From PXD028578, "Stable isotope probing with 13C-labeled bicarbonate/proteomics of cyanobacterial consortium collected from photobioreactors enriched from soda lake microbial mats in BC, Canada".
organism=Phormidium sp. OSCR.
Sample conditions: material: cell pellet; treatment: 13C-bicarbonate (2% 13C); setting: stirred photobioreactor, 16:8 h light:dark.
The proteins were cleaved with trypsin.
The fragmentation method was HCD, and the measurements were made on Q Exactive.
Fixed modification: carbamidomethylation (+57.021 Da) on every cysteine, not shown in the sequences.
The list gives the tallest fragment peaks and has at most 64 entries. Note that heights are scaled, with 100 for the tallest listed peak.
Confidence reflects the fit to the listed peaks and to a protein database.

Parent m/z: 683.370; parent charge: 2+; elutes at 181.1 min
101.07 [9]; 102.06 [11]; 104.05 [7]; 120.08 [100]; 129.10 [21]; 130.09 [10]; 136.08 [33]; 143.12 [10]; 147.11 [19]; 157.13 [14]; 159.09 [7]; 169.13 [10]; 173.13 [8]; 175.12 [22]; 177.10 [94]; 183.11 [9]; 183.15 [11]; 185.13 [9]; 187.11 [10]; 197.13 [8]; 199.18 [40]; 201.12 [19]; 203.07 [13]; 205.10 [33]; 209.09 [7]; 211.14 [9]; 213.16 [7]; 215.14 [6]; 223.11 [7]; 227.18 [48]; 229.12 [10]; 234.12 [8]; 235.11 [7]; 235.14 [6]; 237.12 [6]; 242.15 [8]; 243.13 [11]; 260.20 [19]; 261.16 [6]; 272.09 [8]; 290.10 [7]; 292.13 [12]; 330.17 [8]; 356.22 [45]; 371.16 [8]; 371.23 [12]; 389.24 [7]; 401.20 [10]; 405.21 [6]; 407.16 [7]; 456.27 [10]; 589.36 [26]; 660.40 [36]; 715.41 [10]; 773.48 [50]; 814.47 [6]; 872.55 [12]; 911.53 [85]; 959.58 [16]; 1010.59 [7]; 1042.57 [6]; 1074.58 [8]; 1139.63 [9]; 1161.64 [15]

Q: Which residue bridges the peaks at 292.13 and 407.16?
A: Gap of 115.03 observed, consistent with residue mass 115.03 for aspartate (D).

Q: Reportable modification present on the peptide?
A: No.

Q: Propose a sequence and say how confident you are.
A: GFSDSVLASLEIK [confident, 99%]

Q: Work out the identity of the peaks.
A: 147.11 -> y1 | 260.20 -> y2 | 389.24 -> y3 | 589.36 -> y5 | 660.40 -> y6 | 773.48 -> y7 | 872.55 -> y8 | 959.58 -> y9 | 1161.64 -> y11 | 205.10 -> b2 | 292.13 -> b3 | 407.16 -> b4 | 129.10 -> y1-H2O | 130.09 -> y1-NH3 | 371.23 -> y3-H2O | 177.10 -> a2 | 157.13 -> LA-CO internal | 173.13 -> SL-CO internal | 183.11 -> SL-H2O internal | 185.13 -> LA internal | 187.11 -> SV internal | 201.12 -> SL internal | 203.07 -> SD internal | 213.16 -> VL internal | 215.14 -> LE-CO internal | 235.11 -> FS internal | 243.13 -> LE internal | 272.09 -> SDS-H2O internal | 290.10 -> SDS internal | 330.17 -> SLE internal | 356.22 -> LEI internal | 401.20 -> ASLE internal | 102.06 -> E immonium | 120.08 -> F immonium

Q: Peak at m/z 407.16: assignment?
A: Peak at m/z 407.16, assigned b4: the first 4 residues (GFSD), charge 1+.

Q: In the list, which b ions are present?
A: b2, b3 and b4.

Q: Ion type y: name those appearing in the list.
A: y1, y2, y3, y5, y6, y7, y8, y9 and y11.